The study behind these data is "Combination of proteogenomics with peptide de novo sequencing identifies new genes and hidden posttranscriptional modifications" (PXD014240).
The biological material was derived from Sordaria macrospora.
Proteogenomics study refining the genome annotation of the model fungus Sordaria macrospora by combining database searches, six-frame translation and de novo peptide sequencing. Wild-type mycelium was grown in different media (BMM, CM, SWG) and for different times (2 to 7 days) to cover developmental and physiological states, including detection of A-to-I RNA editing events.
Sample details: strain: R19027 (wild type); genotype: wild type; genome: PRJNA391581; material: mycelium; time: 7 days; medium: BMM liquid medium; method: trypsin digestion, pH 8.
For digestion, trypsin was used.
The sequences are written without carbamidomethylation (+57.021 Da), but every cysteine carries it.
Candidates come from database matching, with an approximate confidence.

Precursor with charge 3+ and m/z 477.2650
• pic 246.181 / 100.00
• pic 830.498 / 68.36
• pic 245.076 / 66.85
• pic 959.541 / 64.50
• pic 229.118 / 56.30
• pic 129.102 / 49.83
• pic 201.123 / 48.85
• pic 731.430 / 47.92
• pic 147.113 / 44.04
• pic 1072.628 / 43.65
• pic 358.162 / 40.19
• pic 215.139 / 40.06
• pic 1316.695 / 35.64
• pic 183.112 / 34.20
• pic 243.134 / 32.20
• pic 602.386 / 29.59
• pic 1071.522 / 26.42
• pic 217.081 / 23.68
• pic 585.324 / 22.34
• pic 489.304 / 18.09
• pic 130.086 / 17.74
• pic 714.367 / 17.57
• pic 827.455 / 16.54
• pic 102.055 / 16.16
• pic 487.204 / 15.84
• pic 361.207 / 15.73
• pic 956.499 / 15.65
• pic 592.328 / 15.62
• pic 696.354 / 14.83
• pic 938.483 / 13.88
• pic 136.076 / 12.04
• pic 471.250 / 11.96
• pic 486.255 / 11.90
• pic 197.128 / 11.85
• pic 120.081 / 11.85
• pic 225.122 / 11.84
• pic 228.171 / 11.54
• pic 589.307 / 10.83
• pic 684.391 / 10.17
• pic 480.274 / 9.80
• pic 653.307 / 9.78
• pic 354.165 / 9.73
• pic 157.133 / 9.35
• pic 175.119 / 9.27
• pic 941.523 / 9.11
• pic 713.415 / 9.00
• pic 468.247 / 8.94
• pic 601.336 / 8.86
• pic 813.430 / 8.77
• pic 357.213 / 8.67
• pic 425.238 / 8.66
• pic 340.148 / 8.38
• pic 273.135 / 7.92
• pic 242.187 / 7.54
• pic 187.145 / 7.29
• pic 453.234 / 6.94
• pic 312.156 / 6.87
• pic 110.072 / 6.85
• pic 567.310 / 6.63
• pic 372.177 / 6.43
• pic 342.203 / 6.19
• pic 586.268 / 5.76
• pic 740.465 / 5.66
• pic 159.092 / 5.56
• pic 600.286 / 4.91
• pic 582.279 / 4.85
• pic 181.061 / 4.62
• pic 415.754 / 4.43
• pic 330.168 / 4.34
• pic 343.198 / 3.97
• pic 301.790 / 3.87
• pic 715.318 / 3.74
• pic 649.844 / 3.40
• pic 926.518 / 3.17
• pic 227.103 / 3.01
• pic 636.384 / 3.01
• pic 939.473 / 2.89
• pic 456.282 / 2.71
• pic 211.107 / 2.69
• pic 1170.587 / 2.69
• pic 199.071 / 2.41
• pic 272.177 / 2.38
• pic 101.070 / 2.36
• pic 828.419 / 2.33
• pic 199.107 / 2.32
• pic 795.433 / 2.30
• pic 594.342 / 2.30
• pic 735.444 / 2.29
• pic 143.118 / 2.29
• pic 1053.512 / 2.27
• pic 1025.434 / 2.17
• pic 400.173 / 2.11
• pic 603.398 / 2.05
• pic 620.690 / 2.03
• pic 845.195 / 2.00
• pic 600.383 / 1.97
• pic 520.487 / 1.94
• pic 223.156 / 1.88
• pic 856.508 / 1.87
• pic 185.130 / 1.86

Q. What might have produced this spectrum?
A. LDELEVELKDVK - 99%

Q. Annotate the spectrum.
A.
147.113  y1
246.181  y2
361.207  y3
489.304  y4
602.386  y5
731.430  y6
830.498  y7
415.754  y7(2+)
959.541  y8
480.274  y8(2+)
1072.628  y9
601.336  y10(2+)
1316.695  y11
229.118  b2
358.162  b3
471.250  b4
600.286  b5
129.102  y1-H2O
130.086  y1-NH3
228.171  y2-H2O
343.198  y3-H2O
713.415  y6-H2O
357.213  y6-H2O(2+)
941.523  y8-H2O
592.328  y10-H2O(2+)
649.844  y11-H2O(2+)
211.107  b2-H2O
340.148  b3-H2O
453.234  b4-H2O
582.279  b5-H2O
201.123  a2
330.168  a3
215.139  int(EL-CO)
217.081  int(DE-CO)
225.122  int(EL-H2O)
242.187  int(LK)
243.134  int(EL)
245.076  int(DE)
342.203  int(LEV)
354.165  int(ELE-H2O)
372.177  int(ELE)
456.282  int(LKDV)
486.255  int(ELKD)
487.204  int(DELE)
102.055  immonium E

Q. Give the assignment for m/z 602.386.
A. m/z: 602.386 | Ion: y5 | Description: the last 5 residues (LKDVK), charge 1+

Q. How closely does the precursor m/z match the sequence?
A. The m/z should be 477.2643 in theory, so the error is +1.4 ppm.